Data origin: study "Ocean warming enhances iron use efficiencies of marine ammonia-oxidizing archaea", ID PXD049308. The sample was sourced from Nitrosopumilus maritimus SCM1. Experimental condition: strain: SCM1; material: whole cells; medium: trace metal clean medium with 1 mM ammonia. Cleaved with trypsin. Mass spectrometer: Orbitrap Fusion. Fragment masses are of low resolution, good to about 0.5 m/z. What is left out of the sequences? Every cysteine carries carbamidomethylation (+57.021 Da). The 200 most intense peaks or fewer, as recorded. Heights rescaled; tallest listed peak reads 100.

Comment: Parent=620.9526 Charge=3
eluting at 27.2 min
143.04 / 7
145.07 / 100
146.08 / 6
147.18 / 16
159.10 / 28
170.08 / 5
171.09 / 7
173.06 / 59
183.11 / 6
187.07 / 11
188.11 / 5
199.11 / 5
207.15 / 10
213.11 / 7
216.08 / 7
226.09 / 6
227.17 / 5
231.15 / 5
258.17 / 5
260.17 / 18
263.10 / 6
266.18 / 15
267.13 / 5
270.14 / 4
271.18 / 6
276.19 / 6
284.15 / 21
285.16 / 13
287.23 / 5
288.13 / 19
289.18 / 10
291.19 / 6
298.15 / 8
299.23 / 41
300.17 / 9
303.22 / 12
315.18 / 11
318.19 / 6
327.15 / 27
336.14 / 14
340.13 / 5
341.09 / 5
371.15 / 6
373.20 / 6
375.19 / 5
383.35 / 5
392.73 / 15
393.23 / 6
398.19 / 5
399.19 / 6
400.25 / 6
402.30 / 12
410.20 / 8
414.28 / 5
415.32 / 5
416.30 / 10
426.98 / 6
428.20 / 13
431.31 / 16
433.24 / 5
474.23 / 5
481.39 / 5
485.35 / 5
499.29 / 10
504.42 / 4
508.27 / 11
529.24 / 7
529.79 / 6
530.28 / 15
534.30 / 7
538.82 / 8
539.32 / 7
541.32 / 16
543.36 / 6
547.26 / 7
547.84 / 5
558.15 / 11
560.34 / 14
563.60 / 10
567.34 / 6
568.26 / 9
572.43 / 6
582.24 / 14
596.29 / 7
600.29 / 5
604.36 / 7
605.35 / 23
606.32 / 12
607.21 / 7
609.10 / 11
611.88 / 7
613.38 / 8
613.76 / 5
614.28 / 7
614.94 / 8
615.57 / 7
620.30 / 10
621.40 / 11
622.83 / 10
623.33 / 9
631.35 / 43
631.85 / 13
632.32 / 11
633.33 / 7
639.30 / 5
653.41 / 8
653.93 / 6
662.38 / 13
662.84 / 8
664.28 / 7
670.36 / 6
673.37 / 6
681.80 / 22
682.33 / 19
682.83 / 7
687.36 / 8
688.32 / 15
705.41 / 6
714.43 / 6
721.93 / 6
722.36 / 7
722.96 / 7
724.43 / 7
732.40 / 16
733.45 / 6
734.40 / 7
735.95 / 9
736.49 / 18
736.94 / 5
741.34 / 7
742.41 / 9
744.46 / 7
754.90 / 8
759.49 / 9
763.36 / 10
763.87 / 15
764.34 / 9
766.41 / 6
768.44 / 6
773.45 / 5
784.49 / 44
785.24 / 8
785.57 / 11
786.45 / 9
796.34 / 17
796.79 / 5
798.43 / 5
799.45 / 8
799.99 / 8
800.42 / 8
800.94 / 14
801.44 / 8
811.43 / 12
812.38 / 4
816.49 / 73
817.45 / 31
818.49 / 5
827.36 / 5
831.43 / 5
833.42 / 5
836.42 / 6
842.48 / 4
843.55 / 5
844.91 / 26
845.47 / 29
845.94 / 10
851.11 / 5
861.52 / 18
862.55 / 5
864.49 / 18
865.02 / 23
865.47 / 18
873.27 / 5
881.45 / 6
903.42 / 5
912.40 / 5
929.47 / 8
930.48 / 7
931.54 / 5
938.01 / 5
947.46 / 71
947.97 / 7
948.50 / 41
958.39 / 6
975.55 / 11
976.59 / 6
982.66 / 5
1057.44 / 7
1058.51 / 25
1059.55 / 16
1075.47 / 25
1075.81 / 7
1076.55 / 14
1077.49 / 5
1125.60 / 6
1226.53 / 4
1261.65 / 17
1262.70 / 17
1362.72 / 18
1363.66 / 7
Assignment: TAYYTWQMGQAEFHK [almost certain]
Mods: none
Elemental formula: C86H117N21O24S
Mass error: +3.1 ppm
Bonds covered: 13 of 14
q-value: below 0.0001
From protein: Secreted periplasmic Zn-dependent protease (Nmar_1638, A9A1L9)
Neutral mass: 1859.836 Da
Order not fixed by the main ion series: T1-A2
Peak labels: 145.07 is a2, 147.18 is y1, 159.10 is imm W, 173.06 is b2, 266.18 is y2-H2O, 284.15 is y2, 318.19 is b3-H2O, 336.14 is b3, 431.31 is y3, 474.23 is y8 2+, 499.29 is b4, 560.34 is y4, 582.24 is b5-H2O, 600.29 is b5, 631.35 is y5, 681.80 is y11 2+, 741.34 is y6-H2O, 742.41 is y6-NH3, 759.49 is y6, 763.36 is y12 2+, 816.49 is y7, 817.45 is y7 isotope, 844.91 is y13 2+, 947.46 is y8, 1058.51 is y9-NH3, 1059.55 is y9-NH3 isotope, 1075.47 is y9, 1261.65 is y10, 1362.72 is y11, 1363.66 is y11 isotope